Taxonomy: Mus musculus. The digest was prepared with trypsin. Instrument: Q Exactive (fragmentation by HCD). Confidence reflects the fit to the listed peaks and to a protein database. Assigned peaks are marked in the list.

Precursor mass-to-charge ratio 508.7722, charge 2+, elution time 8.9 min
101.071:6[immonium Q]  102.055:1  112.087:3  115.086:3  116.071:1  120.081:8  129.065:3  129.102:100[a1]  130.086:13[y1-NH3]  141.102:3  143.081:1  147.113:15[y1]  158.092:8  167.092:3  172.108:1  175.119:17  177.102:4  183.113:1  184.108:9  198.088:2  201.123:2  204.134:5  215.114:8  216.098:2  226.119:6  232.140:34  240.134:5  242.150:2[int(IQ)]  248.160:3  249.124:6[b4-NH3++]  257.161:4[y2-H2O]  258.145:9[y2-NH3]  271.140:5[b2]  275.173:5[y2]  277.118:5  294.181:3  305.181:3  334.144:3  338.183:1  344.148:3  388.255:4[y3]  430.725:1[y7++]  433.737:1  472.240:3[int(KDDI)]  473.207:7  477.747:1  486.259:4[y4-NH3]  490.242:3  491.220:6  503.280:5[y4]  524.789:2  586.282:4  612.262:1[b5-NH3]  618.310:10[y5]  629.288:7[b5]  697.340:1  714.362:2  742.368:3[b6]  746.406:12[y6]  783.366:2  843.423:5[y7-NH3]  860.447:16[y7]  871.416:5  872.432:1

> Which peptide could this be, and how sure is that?
(cam)-VNKDDIQK, highly likely, 90%